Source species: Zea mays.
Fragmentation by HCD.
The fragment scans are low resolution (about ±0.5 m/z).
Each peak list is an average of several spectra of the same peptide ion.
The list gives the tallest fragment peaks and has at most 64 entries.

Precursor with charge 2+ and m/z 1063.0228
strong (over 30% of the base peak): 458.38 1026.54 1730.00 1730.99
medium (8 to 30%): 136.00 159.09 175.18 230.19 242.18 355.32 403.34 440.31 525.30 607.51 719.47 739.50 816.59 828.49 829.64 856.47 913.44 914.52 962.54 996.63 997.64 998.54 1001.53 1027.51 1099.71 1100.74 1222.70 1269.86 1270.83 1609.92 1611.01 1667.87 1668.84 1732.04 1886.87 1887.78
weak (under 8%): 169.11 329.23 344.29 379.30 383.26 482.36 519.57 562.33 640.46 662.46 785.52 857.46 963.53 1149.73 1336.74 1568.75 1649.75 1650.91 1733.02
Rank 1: SSGDWDAHGLPVNMTVPLTK
How sure: 0.99
Molecular formula: C93H145N25O30S
Monoisotopic mass: 2124.0310 Da
Backbone bonds with an ion: 11 of 19
Assignments:
y4: 458.38
y10: 1099.71
y12: 1269.86
y14++: 739.50
b2: 175.18
b7: 719.47
b8: 856.47
b9: 913.44
b10: 1026.54
b11++: 562.33
b12: 1222.70
b13: 1336.74
b15: 1568.75
b16: 1667.87
y2-H2O: 230.19
y3-NH3: 344.29
y4-H2O: 440.31
y6-H2O: 640.46
b4-H2O: 329.23
b16-H2O: 1649.75
a8: 828.49
a10: 998.54
immonium W: 159.09
b8 iso1: 857.46
b9 iso1: 914.52
b10 iso1: 1027.51
y10 iso1: 1100.74
y12 iso1: 1270.83
b16 iso1: 1668.84